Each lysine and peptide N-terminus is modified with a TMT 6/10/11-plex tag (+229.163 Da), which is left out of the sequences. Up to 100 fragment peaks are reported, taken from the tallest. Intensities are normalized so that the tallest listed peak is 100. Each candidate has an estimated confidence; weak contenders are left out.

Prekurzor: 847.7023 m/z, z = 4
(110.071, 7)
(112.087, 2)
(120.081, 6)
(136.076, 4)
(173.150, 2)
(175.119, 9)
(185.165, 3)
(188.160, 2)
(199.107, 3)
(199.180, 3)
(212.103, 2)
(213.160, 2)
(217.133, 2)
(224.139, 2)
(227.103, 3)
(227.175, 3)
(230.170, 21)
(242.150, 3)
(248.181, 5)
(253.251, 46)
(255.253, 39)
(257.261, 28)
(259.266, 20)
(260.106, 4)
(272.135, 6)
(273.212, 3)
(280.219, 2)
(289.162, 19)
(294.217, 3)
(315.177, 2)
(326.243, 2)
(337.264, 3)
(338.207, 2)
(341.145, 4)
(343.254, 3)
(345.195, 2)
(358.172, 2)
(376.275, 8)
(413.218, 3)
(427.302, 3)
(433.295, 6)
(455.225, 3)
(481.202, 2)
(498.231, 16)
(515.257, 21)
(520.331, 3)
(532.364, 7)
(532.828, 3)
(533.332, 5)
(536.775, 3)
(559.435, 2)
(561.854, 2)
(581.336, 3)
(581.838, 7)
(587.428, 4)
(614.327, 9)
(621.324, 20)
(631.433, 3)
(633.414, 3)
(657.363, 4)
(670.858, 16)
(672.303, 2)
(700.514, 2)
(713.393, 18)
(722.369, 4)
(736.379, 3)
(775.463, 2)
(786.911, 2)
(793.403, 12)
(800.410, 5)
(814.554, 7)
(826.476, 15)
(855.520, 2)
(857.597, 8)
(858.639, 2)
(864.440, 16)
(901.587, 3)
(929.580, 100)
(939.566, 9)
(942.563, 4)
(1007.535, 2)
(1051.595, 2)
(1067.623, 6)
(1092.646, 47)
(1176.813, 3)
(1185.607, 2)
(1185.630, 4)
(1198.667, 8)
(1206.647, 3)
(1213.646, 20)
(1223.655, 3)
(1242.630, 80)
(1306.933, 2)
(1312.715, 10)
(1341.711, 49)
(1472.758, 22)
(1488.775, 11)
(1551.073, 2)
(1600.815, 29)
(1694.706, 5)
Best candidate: NSFGSAAPPFAGSDLVLSPSQWSSHVVGK (90%)
Elemental formula: C148[13C]8H237N37[15N]2O45; Theoretical neutral mass: 3386.7665 Da; Intensity explained: 10%; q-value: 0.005; Precursor neutral mass: 3386.780 Da; Order not shown by the fragments: N1-S5, P8-W22, S24-H25
Assigned peaks: 110.071 imm H, 120.081 imm F, 230.170 whole tag, 376.275 y1, 433.295 y2, 532.364 y3, 631.433 y4, 722.369 b5, 793.403 b6, 855.520 y6, 864.440 b7, 942.563 y7

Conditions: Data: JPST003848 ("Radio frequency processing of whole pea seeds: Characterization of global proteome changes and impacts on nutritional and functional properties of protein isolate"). Sample species: Lathyrus oleraceus subsp. oleraceus. Sample details: material: seed protein isolate. Enzymatic digestion was performed using trypsin. Run on Q Exactive.